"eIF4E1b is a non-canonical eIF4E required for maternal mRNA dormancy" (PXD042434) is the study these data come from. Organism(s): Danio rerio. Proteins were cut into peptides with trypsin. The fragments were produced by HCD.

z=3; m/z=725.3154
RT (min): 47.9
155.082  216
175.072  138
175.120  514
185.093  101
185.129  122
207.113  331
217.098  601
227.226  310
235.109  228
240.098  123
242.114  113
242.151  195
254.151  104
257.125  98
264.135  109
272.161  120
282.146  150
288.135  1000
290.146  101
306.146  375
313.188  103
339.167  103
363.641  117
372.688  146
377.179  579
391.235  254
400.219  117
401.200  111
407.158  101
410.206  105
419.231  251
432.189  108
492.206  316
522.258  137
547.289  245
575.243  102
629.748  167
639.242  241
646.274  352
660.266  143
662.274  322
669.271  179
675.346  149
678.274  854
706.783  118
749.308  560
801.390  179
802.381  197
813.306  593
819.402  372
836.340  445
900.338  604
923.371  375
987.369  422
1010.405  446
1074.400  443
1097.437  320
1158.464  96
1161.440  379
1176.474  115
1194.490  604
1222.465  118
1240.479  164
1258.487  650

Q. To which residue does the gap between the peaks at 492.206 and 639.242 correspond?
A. The peaks are 147.036 apart, matching methionine (M) with oxidation with residue mass 147.035.

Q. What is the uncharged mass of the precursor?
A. 2172.924 Da, i.e. (m/z − 1.00728) × 3.

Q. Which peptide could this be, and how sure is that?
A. FSALQQSGPPSSSSSSM[+15.9949]DSDR, probability 0.99

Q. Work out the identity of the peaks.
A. 155.08 [GP internal]; 175.07 [SS internal]; 175.12 [y1]; 185.09 [PS internal]; 185.13 [AL internal]; 207.11 [a2]; 217.10 [b2-H2O]; 235.11 [b2]; 242.11 [SGP internal]; 242.15 [LQ internal]; 254.15 [SAL-H2O internal]; 257.13 [QQ internal]; 264.14 [PPS-H2O internal]; 272.16 [SAL internal]; 282.15 [PPS internal]; 288.14 [b3-H2O]; 290.15 [y2]; 306.15 [b3]; 313.19 [ALQ internal]; 339.17 [SGPP internal]; 363.64 [y6++]; 377.18 [y3]; 391.24 [a4]; 400.22 [SALQ internal]; 407.16 [y7++]; 419.23 [b4]; 492.21 [y4]; 547.29 [b5]; 575.24 [y5-CH4SO]; 629.75 [y12++]; 639.24 [y5]; 646.27 [y13-CH4SO++]; 662.27 [y6-CH4SO]; 669.27 [y13-H2O++]; 675.35 [b6]; 678.27 [y13++]; 706.78 [y14++]; 749.31 [y7-CH4SO]; 801.39 [b8-H2O]; 802.38 [b8-NH3]; 813.31 [y7]; 819.40 [b8]; 836.34 [y8-CH4SO]; 900.34 [y8]; 923.37 [y9-CH4SO]; 987.37 [y9]; 1010.41 [y10-CH4SO]; 1074.40 [y10]; 1097.44 [y11-CH4SO]; 1161.44 [y11]; 1194.49 [y12-CH4SO]; 1240.48 [y12-H2O]; 1258.49 [y12]

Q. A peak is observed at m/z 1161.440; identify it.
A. The peak at m/z 1161.440 is y11: the last 11 residues (SSSSSSMDSDR), charge 1+.

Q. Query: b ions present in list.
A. b2, b3, b4, b5, b6 and b8.

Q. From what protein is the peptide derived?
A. Eukaryotic translation initiation factor 4 gamma 1a isoform X1 (eif4g1a, A0A8M3B020), residues 1149 to 1169.